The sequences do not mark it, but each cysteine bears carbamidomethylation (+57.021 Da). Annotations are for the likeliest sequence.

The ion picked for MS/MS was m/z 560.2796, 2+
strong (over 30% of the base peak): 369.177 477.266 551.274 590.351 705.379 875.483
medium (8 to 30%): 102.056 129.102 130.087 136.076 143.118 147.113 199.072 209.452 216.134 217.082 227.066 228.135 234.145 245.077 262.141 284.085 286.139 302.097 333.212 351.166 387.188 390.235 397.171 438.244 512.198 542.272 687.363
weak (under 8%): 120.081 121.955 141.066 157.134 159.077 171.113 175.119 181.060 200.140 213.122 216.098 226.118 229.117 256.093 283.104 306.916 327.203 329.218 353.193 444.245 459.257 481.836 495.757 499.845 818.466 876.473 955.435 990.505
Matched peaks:
ion	m/z
y1 +K	147.113
y2 +D	262.141
y3 +K	390.235
y4 +S	477.266
y5 +L	590.351
y6 +D	705.379
y6(2+)	353.193
y7 +I	818.466
y8 +G	875.483
y8(2+)	438.244
y9 +N(deam)	990.505
y9(2+)	495.757
b2 +EN(deam)	245.077
b3 +G	302.097
y1-H2O	129.102
y1-NH3	130.087
y4-H2O	459.257
y6-H2O	687.363
b2-H2O	227.066
b3-H2O	284.085
b4-H2O	397.171
b5-H2O	512.198
b9-H2O	955.435
a1	102.056
a2	217.082
p-H2O(2+)	551.274
internal-GI-CO	143.118
internal-GI	171.113
internal-SK	216.134
internal-ID	229.117
internal-N(deam)GI	286.139
internal-LSK	329.218
internal-DLSK	444.245
Candidates, best first:
#1 EN(deam)GIDLSKDK: 0.99
Molecular formula: C46H78N12O20
Calculated mass: 1118.5455 Da
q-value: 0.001
Neutral mass: 1118.545 Da
Order taken from the database: none

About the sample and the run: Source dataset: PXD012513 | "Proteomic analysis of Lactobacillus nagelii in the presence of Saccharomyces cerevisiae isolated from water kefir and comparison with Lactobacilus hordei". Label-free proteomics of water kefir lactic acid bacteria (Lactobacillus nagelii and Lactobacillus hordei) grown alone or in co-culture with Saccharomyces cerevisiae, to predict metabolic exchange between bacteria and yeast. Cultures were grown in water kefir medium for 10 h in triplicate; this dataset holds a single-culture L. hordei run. The sample: organism: Liquorilactobacillus hordei; strain: TMW 1.1822; material: whole culture cells; treatment: none (single culture); time: 10 hour; medium: water kefir medium. The enzyme used for digestion was trypsin. Mass spectrometer: Q Exactive HF. Fragmentation method: HCD.